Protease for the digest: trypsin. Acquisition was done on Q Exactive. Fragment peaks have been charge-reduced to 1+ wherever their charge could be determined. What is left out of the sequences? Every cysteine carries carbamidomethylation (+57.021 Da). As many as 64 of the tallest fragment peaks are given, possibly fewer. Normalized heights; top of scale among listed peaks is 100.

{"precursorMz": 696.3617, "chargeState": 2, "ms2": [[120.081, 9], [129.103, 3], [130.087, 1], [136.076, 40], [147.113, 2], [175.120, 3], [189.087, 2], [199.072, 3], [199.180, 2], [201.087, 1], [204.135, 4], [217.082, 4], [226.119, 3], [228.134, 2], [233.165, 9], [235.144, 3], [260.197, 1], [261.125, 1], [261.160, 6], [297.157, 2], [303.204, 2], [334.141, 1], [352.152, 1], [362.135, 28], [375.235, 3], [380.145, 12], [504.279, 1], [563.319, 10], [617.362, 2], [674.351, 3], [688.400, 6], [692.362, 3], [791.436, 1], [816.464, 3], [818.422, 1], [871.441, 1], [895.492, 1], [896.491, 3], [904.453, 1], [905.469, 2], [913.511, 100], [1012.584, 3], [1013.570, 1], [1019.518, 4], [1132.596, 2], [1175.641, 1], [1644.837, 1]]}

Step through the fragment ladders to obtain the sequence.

The precursor ion at m/z 696.3617 carries charge 2+, so its neutral mass is 1390.709 Da.

y series | from C-terminus | start H2O + H+ (19.018):
y1 175.120: +156.102 = R
y3 375.235: +200.115 = maybe L/I + S, or T + V; order not shown
y4 504.279: +129.044 = E
y5 617.362: +113.083 = L/I
y6 688.400: +71.038 = A
y7 816.464: +128.064 = Q
y8 913.511: +97.047 = P
y9 1012.584: +99.073 = V
y10 1175.641: +163.057 = Y
Whole peptide (MH+) minus the last y ion: 216.08 = maybe D + T, or E + S; order not shown

Take a proton (1.007) as the start and read the b series from the N-terminus:
b2 217.082: +216.075 = maybe D + T, or E + S; order not shown
b3 380.145: +163.063 = Y

Together the steps give <gap 216.075>YVPQALE<gap 200.115>R, with each open stretch written as its mass. Leu and Ile weigh the same, so both are written L.

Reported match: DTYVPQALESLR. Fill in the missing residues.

216.075 = DT (calculated 216.075)
200.115 = SL (calculated 200.116)
Peptide mass: 1390.709 Da (calculated).

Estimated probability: 0.99
Interpreted peaks: 913.511: y8, 136.076: Imm-Y, 362.135: b3-H2O, 380.145: b3, 688.400: y6, 217.082: b2, 226.119: int(PQ), 199.072: b2-H2O, 896.491: y8-NH3, 175.120: y1, 816.464: y7, 1012.584: y9, 375.235: y3, 297.157: int(PQA), 617.362: y5, 189.087: a2, 352.152: a3, 504.279: y4, 1175.641: y10